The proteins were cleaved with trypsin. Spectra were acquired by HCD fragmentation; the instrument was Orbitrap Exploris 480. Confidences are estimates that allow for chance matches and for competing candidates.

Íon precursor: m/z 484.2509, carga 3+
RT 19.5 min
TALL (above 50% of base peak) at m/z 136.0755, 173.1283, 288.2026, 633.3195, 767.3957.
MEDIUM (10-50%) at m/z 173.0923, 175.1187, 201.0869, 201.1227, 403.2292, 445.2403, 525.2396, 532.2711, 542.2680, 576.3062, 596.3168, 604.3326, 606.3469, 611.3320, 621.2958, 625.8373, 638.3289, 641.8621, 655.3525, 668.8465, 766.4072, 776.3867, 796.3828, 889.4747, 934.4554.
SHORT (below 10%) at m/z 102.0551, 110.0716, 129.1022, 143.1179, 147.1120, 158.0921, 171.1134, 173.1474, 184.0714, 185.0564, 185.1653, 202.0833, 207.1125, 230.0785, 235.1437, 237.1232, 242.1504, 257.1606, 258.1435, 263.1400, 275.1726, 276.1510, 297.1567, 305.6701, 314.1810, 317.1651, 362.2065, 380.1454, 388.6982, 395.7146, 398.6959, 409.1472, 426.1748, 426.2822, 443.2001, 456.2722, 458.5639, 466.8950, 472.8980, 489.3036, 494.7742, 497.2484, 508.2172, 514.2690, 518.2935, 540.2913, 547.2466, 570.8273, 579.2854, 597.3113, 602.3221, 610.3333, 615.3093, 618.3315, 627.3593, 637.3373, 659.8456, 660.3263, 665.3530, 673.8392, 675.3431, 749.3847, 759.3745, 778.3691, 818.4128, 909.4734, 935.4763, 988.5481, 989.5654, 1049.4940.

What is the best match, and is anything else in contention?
{"NDGRVIYTEDLR": "strong"}

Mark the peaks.
| m/z | ion |
|---|---|
| 175.1187 | y1 |
| 288.2026 | y2 |
| 403.2292 | y3 |
| 532.2711 | y4 |
| 633.3195 | y5 |
| 317.1651 | y5++ |
| 796.3828 | y6 |
| 398.6959 | y6++ |
| 909.4734 | y7 |
| 611.3320 | y10++ |
| 668.8465 | y11++ |
| 230.0785 | b2 |
| 443.2001 | b4 |
| 542.2680 | b5 |
| 655.3525 | b6 |
| 818.4128 | b7 |
| 158.0921 | y1-NH3 |
| 615.3093 | y5-H2O |
| 778.3691 | y6-H2O |
| 602.3221 | y10-H2O++ |
| 659.8456 | y11-H2O++ |
| 660.3263 | y11-NH3++ |
| 426.1748 | b4-NH3 |
| 525.2396 | b5-NH3 |
| 637.3373 | b6-H2O |
| 638.3289 | b6-NH3 |
| 202.0833 | a2 |
| 514.2690 | a5 |
| 627.3593 | a6 |
| 426.2822 | int(GRVI) |
| 102.0551 | immonium E |
| 136.0755 | immonium Y |
Another precursor seems to contribute: AEVYVLTKEEGGR, 3+, precursor 484.26. Ions: b2 201.0869, y5 547.2466, y6 675.3431, y7 776.3867, y8 889.4747, y9 988.5481